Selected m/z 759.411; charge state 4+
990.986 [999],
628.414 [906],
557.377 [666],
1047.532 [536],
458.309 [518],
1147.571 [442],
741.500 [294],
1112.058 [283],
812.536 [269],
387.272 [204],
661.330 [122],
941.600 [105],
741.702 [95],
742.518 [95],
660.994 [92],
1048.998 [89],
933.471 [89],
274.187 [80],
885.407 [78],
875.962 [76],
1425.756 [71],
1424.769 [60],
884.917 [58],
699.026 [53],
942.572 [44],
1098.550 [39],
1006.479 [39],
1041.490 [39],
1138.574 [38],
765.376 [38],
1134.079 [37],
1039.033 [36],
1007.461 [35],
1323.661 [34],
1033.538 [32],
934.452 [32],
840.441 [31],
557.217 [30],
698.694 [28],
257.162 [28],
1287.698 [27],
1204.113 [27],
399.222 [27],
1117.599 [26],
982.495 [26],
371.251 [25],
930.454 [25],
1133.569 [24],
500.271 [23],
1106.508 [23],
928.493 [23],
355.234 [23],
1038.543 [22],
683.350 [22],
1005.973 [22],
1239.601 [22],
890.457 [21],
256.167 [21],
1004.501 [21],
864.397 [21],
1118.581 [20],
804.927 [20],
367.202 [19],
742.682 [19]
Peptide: IVGETGGKDFIVAHPSAADDLEALAVAIVR
Match probability: 99%
Runners-up: none found
Calculated mass: 3033.6135 Da | Intensity explained: 84% | Observed mass: 3033.615 Da | Order not fixed by the main ion series: I1-E4, G6-F10, V12-A13, P15-S16, V29-R30
Fragment ions: internal ALA (256.167), y2-NH3 (257.162), y2 (274.187), internal ALAV (355.234), y7^2 (371.251), y3 (387.272), b4 (399.222), y4 (458.309), b5 (500.271), internal PSAADD (557.217), y5 (557.377), y6 (628.414), b20^3 (660.994), b20^3 13C (661.330), b21^3 (698.694), b21^3 13C (699.026), y7 (741.500), b22^3 (741.702), b23^3 (765.376), b16^2 (804.927), y8 (812.536), b17^2 (840.441), b18^2 (875.962), b19^2 (933.471), b20^2 (990.986), b10 (1004.501), b21^2 (1047.532), b22^2 (1112.058), b11 (1117.599), b23-H2O^2 (1138.574), b23^2 (1147.571), b24^2 (1204.113), b13 (1287.698), b14 (1424.769)

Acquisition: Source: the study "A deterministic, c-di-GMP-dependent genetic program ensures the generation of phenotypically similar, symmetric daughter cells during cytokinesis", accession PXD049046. Sample organism: Myxococcus xanthus. Experimental condition: material: cells; treatment: biotin 100 µM and cephalexin 35 µg/ml; time: 4 h; medium: 1% CTT liquid medium; extract: streptavidin enrichment of biotinylated proteins, on-bead tryptic digest. Proteins were proteolysed with trypsin. The peptide ions were fragmented by HCD; the mass spectrometer was Orbitrap Exploris 480.